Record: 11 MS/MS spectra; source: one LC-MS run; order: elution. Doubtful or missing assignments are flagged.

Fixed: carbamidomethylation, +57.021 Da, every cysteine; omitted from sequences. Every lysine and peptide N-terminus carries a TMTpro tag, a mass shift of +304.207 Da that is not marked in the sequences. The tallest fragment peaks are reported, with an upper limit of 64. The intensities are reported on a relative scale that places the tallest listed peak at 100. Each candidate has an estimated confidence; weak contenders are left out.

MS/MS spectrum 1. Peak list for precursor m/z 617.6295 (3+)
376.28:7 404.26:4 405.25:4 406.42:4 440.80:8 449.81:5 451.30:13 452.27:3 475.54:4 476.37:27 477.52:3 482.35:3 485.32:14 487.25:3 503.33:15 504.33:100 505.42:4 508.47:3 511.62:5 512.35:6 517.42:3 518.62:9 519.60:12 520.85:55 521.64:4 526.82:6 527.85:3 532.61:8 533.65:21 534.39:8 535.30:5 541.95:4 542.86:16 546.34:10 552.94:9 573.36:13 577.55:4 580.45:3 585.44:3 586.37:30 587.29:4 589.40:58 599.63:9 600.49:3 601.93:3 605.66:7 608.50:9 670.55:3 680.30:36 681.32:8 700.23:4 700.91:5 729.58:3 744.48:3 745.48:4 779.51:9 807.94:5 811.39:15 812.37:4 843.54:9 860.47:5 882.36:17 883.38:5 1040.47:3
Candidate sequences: {"ASYGQSAAMPAFAGAM(+15.99)": "80%"}
Observed mass: 1849.867 Da
Ion assignments: 520.85 b8++, 680.30 y7, 586.37 b9++, 882.36 y9, 811.39 b5 or y8, 485.32 b7++, 843.54 b15++, 779.51 b13++, 681.32 y7 13C, 376.28 b1, 883.38 y9 13C

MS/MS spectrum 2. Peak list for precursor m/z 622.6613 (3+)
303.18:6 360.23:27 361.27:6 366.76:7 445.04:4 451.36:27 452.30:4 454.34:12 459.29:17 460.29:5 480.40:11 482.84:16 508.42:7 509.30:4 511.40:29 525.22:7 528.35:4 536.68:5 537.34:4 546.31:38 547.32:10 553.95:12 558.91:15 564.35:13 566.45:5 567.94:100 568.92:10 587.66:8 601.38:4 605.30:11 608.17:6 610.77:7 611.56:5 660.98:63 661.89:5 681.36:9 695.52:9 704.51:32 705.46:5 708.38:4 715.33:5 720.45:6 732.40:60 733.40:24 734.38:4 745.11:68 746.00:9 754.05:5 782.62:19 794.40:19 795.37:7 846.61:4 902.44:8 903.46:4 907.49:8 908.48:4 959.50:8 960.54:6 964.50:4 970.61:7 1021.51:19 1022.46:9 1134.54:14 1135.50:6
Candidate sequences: {"SAN(+0.98)SELGGIWSVGQR": "95%"}
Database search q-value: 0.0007
Observed mass: 1864.962 Da
Ion assignments: 567.94 b9++, 745.11 b12-H2O++, 660.98 b10++, 732.40 y6, 546.31 y5, 704.51 b11++, 511.40 b8++, 360.23 y3, 733.40 y6 13C, 782.62 b13++, 794.40 b5, 1021.51 b8, 459.29 y4, 482.84 b7++, 558.91 b9-H2O++, 1134.54 b9, 454.34 b6++, 480.40 y9++, 547.32 y5 13C, 695.52 b11-H2O++, 1022.46 b8 13C, 907.49 b6, 959.50 y9, 902.44 y8, 366.76 y6++, 795.37 b5 13C, 1135.50 b9 13C, 361.27 y3 13C, 303.18 y2, 960.54 y9 13C, 715.33 y6-NH3, 754.05 b12++, 460.29 y4 13C, 964.50 b7, 601.38 y11++, 908.48 b6 13C, 903.46 y8 13C, 846.61 b14++

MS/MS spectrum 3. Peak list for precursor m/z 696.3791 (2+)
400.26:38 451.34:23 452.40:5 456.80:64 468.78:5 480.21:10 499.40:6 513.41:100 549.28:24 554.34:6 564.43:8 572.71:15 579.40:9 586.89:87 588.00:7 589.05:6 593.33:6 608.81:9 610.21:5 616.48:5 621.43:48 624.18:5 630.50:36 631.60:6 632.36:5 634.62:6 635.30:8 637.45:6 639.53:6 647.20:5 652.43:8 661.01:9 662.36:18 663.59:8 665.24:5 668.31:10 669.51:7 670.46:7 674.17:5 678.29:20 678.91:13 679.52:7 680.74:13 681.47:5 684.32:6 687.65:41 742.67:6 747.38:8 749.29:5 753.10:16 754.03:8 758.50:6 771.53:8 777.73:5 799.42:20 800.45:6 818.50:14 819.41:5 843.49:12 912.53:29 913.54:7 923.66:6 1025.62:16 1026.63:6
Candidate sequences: {"EDLHILFSN": "99%"}
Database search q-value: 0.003
Observed mass: 1390.744 Da
Ion assignments: 513.41 b6++, 586.89 b7++, 456.80 b5++, 687.65 prec-H2O++, 400.26 b4++, 630.50 b8++, 912.53 b5, 549.28 b2, 799.42 b4, 662.36 b3, 1025.62 b6, 843.49 y7, 480.21 y4, 913.54 b5 13C, 593.33 y5, 800.45 b4 13C, 1026.63 b6 13C

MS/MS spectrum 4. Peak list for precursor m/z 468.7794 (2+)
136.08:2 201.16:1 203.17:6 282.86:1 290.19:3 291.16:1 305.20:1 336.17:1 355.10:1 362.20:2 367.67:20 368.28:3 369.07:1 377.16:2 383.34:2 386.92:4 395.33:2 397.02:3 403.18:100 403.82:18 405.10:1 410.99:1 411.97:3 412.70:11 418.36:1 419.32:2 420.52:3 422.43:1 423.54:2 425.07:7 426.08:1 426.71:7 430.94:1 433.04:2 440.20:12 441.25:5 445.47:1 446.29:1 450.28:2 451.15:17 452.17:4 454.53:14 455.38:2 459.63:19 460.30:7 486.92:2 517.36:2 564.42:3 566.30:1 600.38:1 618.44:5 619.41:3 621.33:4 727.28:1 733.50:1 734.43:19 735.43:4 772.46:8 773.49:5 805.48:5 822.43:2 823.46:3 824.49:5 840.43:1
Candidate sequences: {"GGMALAL": "80%"}
Observed mass: 935.544 Da
Ion assignments: 734.43 b5, 459.63 prec-H2O++, 203.17 y2, 805.48 b6, 735.43 b5 13C, 621.33 b4

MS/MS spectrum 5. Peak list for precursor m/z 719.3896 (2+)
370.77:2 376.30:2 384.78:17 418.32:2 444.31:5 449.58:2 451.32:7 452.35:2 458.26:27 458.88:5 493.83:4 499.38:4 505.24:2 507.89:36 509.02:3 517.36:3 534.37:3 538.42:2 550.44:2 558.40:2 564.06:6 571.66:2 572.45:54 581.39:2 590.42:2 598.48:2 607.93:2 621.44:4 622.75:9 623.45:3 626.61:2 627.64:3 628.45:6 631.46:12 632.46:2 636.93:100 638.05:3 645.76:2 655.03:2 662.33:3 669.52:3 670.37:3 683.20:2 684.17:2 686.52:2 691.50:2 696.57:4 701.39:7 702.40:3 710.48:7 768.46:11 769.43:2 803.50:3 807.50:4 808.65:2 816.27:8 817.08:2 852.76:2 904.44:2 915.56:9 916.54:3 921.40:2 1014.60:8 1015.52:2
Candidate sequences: {"LVNHFVEEF": "99%"}
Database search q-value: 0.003
Observed mass: 1436.765 Da
Ion assignments: 636.93 b8++, 572.45 b7++, 507.89 b6++, 458.26 b5++, 384.78 b4++, 631.46 b3, 768.46 b4, 915.56 b5, 1014.60 b6, 807.50 y6, 499.38 b2-H2O, 517.36 b2, 670.37 y5, 916.54 b5 13C, 769.43 b4 13C, 808.65 y6 13C, 632.46 b3 13C, 904.44 y7-NH3, 418.32 b1, 1015.52 b6 13C

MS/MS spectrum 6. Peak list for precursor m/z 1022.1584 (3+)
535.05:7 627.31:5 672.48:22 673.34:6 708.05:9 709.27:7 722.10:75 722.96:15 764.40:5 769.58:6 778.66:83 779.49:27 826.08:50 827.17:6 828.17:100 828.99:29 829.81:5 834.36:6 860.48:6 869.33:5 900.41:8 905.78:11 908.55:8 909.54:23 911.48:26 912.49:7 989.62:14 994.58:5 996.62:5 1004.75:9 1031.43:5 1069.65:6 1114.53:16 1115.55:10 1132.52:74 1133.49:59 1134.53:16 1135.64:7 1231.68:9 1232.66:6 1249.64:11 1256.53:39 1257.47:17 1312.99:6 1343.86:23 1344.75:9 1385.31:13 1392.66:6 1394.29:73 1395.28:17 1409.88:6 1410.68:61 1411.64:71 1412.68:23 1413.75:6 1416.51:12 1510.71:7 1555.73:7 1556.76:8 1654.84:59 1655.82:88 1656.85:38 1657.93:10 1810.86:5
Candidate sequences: {"LAGYCQACDVLVPSSDSTSQQLTPY": "60%"}
Observed mass: 3063.453 Da
Ion assignments: 828.17 b12++, 778.66 b11++, 722.10 b10++, 1410.68 y13, 1654.84 b12, 672.48 b9++, 1556.76 b11 13C, 1555.73 b11, 1392.66 y13-H2O, 869.33 b5

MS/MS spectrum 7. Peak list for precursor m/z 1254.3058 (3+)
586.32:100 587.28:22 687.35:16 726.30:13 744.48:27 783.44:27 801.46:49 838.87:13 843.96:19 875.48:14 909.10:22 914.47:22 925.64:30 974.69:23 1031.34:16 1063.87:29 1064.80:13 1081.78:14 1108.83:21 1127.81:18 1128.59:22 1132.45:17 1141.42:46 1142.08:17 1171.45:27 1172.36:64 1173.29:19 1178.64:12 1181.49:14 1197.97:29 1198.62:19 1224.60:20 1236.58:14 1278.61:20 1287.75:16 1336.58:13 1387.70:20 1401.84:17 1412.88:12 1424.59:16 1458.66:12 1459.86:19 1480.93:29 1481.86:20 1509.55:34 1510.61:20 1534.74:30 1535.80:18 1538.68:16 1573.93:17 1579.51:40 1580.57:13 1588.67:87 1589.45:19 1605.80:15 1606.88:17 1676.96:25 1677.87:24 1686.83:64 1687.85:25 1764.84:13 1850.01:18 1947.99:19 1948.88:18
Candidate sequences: {"WQGAQSTQDEVAASAILTAQLDEELGGTPVQSR": "90%"}
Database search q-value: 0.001
Observed mass: 3759.896 Da
Ion assignments: 586.32 y5, 1588.67 b28++, 1172.36 y11 or b20-H2O++, 1686.83 b30++, 801.46 y8, 1579.51 b28-H2O++, 1509.55 b26++, 1534.74 b11, 1480.93 b25++, 744.48 y7, 783.44 y8-H2O, 1676.96 b13, 1677.87 b13 13C, 974.69 b16++, 914.47 y9, 587.28 y5 13C, 1278.61 a9, 1947.99 b16, 1948.88 b16 13C, 1535.80 b11 13C, 1606.88 b12 13C, 1287.75 y12, 687.35 y6, 1424.59 b24++, 1031.34 b17++, 1605.80 b12, 1181.49 b20++, 1081.78 b18++, 875.48 b5

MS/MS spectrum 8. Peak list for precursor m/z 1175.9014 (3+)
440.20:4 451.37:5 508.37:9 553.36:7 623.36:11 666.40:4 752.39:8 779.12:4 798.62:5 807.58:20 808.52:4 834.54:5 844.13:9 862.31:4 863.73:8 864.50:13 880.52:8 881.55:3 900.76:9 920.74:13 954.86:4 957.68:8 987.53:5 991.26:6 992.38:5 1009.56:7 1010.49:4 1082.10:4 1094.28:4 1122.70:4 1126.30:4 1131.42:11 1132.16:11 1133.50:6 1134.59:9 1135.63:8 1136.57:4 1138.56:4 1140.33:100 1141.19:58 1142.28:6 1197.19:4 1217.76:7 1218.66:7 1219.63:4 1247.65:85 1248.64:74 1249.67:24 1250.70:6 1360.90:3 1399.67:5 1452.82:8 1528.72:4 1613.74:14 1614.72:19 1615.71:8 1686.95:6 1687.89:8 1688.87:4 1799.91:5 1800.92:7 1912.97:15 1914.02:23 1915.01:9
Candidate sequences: {"TFFGDDFIPNDILIGCEEEEQEN(+0.98)GK": "98%"}
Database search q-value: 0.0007
Observed mass: 3524.682 Da
Ion assignments: 1140.33 y17++, 1247.65 b8, 1248.64 b8 13C, 807.58 y11++, 1912.97 b14, 1613.74 y11, 920.74 y13++, 623.36 y3, 844.13 b12++, 1134.59 b7, 508.37 y2, 900.76 b13++, 752.39 y4, 1135.63 b7 13C, 880.52 y5, 1009.56 y6, 553.36 b2, 1686.95 b12, 987.53 b6, 1799.91 b13, 451.37 y1, 1010.49 y6 13C, 1138.56 y7, 881.55 y5 13C

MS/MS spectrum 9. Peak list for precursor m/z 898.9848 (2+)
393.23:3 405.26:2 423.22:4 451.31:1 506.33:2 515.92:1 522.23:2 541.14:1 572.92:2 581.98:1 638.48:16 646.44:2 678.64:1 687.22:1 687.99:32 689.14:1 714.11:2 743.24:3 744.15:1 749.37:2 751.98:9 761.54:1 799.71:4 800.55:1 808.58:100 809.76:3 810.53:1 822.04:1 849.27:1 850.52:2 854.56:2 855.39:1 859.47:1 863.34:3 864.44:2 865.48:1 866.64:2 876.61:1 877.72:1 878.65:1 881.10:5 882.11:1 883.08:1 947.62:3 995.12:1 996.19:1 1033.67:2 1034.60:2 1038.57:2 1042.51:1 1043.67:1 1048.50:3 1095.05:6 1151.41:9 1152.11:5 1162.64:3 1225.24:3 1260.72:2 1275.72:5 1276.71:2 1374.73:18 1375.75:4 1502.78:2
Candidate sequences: {"DLIDDATNLVQLY": "90%"}
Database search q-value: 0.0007
Observed mass: 1795.955 Da
Ion assignments: 1374.73 b10, 1151.41 y10, 1275.72 b9, 1375.75 b10 13C, 423.22 y3, 1048.50 b7, 743.24 b4-H2O, 1162.64 b8, 947.62 b6, 1276.71 b9 13C, 744.15 b4-H2O 13C

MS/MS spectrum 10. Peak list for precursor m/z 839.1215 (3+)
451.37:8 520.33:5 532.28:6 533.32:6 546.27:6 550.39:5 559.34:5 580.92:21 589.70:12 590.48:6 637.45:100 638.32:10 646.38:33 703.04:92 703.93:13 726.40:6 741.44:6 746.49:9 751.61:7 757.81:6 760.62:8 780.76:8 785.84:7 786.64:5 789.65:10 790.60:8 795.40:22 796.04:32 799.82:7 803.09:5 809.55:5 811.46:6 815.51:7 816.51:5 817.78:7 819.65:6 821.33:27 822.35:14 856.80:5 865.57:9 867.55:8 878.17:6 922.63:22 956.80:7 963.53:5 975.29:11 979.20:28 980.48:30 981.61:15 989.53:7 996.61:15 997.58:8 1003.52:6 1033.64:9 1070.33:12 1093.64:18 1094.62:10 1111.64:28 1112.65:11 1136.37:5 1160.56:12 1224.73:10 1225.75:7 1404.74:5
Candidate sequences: {"NTPETDESLIDPNILSLNIL": "90%"}
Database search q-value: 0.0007
Observed mass: 2514.343 Da
Ion assignments: 703.04 b10++, 646.38 b9++, 979.20 b15++, 1111.64 y10, 922.63 b14++, 1093.64 y10-H2O, 996.61 y9, 1160.56 b8-H2O, 1070.33 b17-H2O++, 1112.65 y10 13C, 1224.73 y11, 1094.62 y10-H2O 13C, 746.49 b4, 997.58 y9 13C, 760.62 b11++, 1225.75 y11 13C, 1136.37 b18++, 520.33 b2, 1404.74 b10, 559.34 y5

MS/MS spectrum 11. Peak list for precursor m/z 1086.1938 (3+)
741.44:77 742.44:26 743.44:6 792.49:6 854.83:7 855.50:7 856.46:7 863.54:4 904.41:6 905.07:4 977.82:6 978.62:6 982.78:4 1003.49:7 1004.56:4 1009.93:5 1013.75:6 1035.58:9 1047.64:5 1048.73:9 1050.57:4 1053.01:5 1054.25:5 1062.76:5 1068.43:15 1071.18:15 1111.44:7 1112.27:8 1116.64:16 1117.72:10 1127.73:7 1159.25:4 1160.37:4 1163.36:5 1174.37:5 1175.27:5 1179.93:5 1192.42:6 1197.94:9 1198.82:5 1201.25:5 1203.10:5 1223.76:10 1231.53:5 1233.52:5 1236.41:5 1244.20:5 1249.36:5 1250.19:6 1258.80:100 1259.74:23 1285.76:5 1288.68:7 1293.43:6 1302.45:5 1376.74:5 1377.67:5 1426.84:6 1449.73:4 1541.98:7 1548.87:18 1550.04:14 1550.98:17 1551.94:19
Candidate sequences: unidentified
Observed mass: 3255.560 Da

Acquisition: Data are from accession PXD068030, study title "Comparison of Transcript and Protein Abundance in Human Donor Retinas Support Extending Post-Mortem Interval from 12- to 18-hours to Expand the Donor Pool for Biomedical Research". Species of origin: Homo sapiens. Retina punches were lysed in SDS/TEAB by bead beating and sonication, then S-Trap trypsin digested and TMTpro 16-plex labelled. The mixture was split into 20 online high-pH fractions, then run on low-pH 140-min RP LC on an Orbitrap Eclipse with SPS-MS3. Proteolysis was carried out with trypsin. The mass spectrometer used was Orbitrap Eclipse, with CID as the fragmentation method. Low-resolution MS/MS; allow 0.5 m/z on fragment masses.